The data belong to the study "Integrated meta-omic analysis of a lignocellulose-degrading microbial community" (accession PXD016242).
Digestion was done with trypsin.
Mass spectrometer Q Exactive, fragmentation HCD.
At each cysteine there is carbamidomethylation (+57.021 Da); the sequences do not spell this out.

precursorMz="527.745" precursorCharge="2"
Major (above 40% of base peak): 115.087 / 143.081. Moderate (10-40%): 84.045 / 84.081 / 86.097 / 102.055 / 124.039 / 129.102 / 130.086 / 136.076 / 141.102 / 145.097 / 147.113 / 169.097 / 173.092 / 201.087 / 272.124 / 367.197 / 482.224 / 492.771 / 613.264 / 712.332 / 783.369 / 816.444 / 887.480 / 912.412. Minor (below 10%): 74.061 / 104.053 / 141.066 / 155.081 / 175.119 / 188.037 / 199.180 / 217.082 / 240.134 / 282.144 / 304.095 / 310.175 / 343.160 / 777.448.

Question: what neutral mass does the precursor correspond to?
The calculation (m/z − 1.00728) × 2 returns 1053.475 Da.

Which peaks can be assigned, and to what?
* 147.113 = y1 +K
* 310.175 = y2 +Y
* 367.197 = y3 +G
* 482.224 = y4 +D
* 613.264 = y5 +M
* 712.332 = y6 +V
* 783.369 = y7 +A
* 912.412 = y8 +E
* 143.081 = b2 +AA
* 272.124 = b3 +E
* 343.160 = b4 +A
* 129.102 = y1-H2O
* 130.086 = y1-NH3
* 115.087 = a2
* 173.092 = internal AE-CO
* 201.087 = internal AE
* 304.095 = internal MDG
* 84.045 = imm. E-H2O
* 84.081 = imm. K-NH3
* 102.055 = imm. E
* 104.053 = imm. M
* 136.076 = imm. Y

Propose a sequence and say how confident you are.
AAEAVMDGYK
Reliability: almost certain

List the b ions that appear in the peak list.
b2, b3 and b4.

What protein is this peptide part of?
Adenosylhomocysteinase (ahcY, A3DEQ3, Acetivibrio thermocellus), residues 242 to 251.

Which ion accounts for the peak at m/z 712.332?
Ion y6 is the peak at m/z 712.332: the last 6 residues (VMDGYK), charge 1+.